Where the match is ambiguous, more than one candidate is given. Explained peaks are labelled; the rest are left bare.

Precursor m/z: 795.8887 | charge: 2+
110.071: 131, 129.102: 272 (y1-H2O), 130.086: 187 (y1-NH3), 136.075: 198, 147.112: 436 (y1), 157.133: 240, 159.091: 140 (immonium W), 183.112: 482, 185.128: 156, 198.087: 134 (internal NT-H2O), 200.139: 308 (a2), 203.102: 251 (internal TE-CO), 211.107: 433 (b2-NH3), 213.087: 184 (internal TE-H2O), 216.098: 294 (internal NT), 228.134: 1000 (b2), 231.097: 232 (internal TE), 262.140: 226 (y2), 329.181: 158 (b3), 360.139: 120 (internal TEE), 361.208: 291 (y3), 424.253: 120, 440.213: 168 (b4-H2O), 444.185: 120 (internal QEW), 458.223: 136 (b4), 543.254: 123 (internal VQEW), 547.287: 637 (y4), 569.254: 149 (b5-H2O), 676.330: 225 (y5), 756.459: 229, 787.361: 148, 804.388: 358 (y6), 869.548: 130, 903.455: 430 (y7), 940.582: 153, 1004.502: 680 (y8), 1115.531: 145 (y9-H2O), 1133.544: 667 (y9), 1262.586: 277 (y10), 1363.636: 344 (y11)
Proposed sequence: LNTEETVQEWVDK
Confidence in the match: secure
Modified residues: none
Calculated monoisotopic mass: 1589.7573 Da
Precursor mass error: +3.5 ppm
Share of listed intensity explained: 82%
Cleavages seen: 11 of 12
Precursor neutral mass: 1589.763 Da
Residues the ladder does not order: L1-N2

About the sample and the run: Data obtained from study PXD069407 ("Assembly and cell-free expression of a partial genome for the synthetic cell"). Cleavage enzyme: trypsin. Acquisition was done on Q Exactive.